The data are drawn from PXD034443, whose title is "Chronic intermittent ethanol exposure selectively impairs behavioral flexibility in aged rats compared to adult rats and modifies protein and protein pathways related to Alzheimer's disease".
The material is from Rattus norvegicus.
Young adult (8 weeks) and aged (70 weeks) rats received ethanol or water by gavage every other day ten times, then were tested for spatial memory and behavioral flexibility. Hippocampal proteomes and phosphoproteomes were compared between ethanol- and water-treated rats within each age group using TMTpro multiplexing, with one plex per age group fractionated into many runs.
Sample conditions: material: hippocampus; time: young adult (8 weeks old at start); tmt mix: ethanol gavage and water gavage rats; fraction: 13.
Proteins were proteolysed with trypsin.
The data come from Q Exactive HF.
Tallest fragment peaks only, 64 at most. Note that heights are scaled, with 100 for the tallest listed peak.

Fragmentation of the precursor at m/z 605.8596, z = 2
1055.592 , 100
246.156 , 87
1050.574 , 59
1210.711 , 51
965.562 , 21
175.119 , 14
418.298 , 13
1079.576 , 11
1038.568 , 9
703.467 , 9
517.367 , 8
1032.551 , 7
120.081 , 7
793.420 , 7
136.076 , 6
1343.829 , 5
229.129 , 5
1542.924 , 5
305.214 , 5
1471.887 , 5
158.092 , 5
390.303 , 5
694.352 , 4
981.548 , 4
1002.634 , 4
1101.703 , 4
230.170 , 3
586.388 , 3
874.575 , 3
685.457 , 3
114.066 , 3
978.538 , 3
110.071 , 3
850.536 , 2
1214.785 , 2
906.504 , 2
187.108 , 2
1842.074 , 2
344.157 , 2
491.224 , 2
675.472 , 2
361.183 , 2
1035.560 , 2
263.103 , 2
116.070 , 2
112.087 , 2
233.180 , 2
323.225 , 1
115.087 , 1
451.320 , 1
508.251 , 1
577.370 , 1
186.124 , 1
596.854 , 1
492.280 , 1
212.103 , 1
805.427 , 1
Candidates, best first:
1. (tmtpro)-LVSVFDAR (prob. 99%)
Modifications: a TMTpro tag on the N-terminus
Monoisotopic mass: 1209.7042 Da
Bond coverage: 6 of 7
Measured neutral mass: 1209.705 Da
Order not shown by the fragments: S3-V4
Assigned peaks: 175.119 y1 +R | 246.156 y2 +A | 361.183 y3 +D | 508.251 y4 +F | 694.352 y6 +SV | 793.420 y7 +V | 418.298 b1 +(tmtpro)-L | 517.367 b2 +V | 703.467 b4 +SV | 850.536 b5 +F | 965.562 b6 +D | 158.092 y1-NH3 | 229.129 y2-NH3 | 344.157 y3-NH3 | 491.224 y4-NH3 | 586.388 b3-H2O | 685.457 b4-H2O | 390.303 a1 | 675.472 a4 | 596.854 precursor-H2O(2+) | 1210.711 precursor | 112.087 imm(R-NH3) | 120.081 imm(F) | 305.214 cleaved tag